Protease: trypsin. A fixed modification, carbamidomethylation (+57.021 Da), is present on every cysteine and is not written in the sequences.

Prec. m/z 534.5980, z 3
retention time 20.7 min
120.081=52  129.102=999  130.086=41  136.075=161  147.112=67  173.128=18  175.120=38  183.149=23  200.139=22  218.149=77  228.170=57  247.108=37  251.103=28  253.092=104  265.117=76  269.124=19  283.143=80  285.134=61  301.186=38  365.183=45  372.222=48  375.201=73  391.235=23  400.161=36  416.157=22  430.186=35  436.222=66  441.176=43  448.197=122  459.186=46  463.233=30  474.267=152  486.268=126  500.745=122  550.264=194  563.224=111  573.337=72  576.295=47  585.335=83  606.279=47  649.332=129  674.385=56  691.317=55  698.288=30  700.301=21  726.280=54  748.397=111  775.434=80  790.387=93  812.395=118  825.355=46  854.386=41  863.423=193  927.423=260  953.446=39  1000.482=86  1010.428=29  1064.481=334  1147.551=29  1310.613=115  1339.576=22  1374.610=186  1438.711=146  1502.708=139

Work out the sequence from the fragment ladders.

The precursor is at m/z 534.5980, its charge is 3+, and its neutral mass is 1600.772 Da.

Beginning at water plus a proton (19.018), read the y ions from the C-terminus:
y1 147.112: +128.094 = K
y2 218.149: +71.037 = A
y3 365.183: +147.034 = M(+15.99)
y4 436.222: +71.039 = A
y5 550.264: +114.042 = N
y6 649.332: +99.068 = V
y7 812.395: +163.063 = Y
y8 927.423: +115.028 = D
y9 1064.481: +137.058 = H
y11 1374.610: +310.129 = perhaps F + Y (order unknown)
y12 1502.708: +128.098 = K
From the last y ion to the intact peptide (MH+): 99.07 = V

b ions read from the N-terminal end; the starting point is a proton (1.007):
b2 228.170: +227.163 = perhaps K + V (order unknown)
b3 391.235: +163.065 = Y
b 790.387: +399.152 = an unassigned stretch
b 953.446: +163.059 = Y

Across the two ladders, b 391.235 to the complement of y 1064.481: 147.07 = F

The match is VKYFHDYVNAM(+15.99)AK (calculated mass 1600.771 Da).

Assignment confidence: secure, 99%
Assignments:
mz,ion
147.112,y1 +K
218.149,y2 +A
365.183,y3 +M(+15.99)
436.222,y4 +A
550.264,y5 +N
649.332,y6 +V
812.395,y7 +Y
927.423,y8 +D
1064.481,y9 +H
606.279,y10++ +F
1374.610,y11 +Y
1502.708,y12 +K
228.170,b2 +VK
391.235,b3 +Y
790.387,b6 +FHD
953.446,b7 +Y
129.102,y1-H2O
130.086,y1-NH3
200.139,y2-H2O
301.186,y3-CH4SO
372.222,y4-CH4SO
486.268,y5-CH4SO
585.335,y6-CH4SO
748.397,y7-CH4SO
863.423,y8-CH4SO
1000.482,y9-CH4SO
1147.551,y10-CH4SO
1310.613,y11-CH4SO
1438.711,y12-CH4SO
400.161,int(FHD)
416.157,int(HDY)
448.197,int(YFH)
563.224,int(YFHD)
576.295,int(KYFH)
120.081,immonium F
136.075,immonium Y